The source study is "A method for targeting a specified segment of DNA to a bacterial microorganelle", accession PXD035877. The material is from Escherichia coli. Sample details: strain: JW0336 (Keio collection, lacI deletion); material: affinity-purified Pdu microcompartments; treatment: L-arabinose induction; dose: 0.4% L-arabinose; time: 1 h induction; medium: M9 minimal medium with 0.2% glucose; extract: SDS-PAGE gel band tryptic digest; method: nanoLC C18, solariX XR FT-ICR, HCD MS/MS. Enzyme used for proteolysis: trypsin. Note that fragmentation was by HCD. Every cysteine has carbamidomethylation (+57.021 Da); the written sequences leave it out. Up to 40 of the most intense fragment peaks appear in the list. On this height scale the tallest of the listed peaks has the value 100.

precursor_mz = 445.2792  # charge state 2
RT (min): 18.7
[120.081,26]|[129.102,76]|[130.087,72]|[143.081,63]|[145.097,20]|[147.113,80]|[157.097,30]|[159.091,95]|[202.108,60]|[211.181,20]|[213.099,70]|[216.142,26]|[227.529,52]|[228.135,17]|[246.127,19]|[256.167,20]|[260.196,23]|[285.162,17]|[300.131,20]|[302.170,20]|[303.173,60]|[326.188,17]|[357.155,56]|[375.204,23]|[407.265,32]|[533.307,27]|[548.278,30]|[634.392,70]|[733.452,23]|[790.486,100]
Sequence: VGVVQFIK 99%
PTMs: none
Mass error: +0.6 ppm
Bonds covered: 6 of 7
Protein: Corrinoid adenosyltransferase (btuR, P0A9H5)
Stretches of unproven order: V4-Q5
Peaks accounted for: y1+ 147.113, y2+ 260.196, y3+ 407.265, y5+ 634.392, y6+ 733.452, y7+ 790.486, b2+ 157.097, b3+ 256.167, y1-NH3+ 130.087, a2+ 129.102, int VQ 228.135, int VQF 375.204, immonium F 120.081